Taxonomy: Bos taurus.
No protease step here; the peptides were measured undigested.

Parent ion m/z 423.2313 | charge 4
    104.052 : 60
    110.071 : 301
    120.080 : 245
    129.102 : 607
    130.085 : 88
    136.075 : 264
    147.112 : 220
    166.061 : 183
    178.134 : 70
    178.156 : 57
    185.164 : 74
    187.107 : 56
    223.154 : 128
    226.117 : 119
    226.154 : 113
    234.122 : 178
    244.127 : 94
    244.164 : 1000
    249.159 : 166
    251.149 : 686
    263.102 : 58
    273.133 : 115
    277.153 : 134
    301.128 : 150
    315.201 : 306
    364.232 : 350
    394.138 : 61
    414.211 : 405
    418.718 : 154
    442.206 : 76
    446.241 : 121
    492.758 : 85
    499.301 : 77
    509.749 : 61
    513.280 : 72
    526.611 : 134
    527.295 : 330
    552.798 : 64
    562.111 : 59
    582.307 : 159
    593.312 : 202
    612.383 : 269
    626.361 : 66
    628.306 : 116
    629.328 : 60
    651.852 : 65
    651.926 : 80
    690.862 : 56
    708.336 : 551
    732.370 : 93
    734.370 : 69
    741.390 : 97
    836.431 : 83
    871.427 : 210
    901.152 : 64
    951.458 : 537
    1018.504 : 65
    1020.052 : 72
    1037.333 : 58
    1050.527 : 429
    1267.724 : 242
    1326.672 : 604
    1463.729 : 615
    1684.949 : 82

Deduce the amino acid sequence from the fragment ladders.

At charge 4+, a precursor m/z of 423.2313 gives a neutral mass of 1688.896 Da.

The y series is read from the C-terminus and starts from water plus a proton (19.018):
y1 147.112: +128.094 = K
y2 244.164: +97.052 = P
y3 315.201: +71.037 = A
y4 446.241: +131.040 = M
y5 593.312: +147.071 = F
y6 708.336: +115.024 = D
y7 836.431: +128.095 = K
y8 951.458: +115.027 = D
y9 1050.527: +99.069 = V
y11 1326.672: +276.145 = maybe L/I + Y; order not shown
y12 1463.729: +137.057 = H
Whole peptide (MH+) minus the last y ion: 226.17 = tentatively L/I + L/I

Series: b; read from: N-terminus; start: a proton (1.007):
b ion 364.232: +363.225 = a gap (residues unknown)
b ion 527.295: +163.063 = Y

The complement of y 1050.527 lies 113.09 from b 527.295: L/I

Reading, N- to C-terminus: [226.17 Da]HYLVDKDFMAPK (unresolved stretches are given as masses). L stands for leucine or isoleucine, which have the same mass.

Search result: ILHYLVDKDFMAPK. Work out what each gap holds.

IL accounts for the 226.17 gap (calc. 226.168).
The peptide's calculated mass is 1688.896 Da.

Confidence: almost certain, 99%
Peak labels: 244.164 = y2, 251.149 = int. LH, 1463.729 = y12, 129.102 = y1-H2O, 1326.672 = y11, 708.336 = y6, 951.458 = y8, 1050.527 = y9, 414.211 = int. LHY, 364.232 = b3, 527.295 = b4, 315.201 = y3, 110.071 = immonium H, 136.075 = immonium Y, 120.080 = immonium F, 147.112 = y1, 593.312 = y5, 249.159 = int. YL-CO, 582.307 = y10^2+, 418.718 = y7^2+, 301.128 = int. HY, 277.153 = int. YL, 223.154 = int. LH-CO, 446.241 = y4, 273.133 = int. HY-CO, 226.154 = y2-H2O, 244.127 = int. DK, 732.370 = y12^2+, 130.085 = y1-NH3, 836.431 = y7, 499.301 = a4, 513.280 = int. HYLV, 394.138 = int. DFM, 104.052 = immonium M, 263.102 = int. DF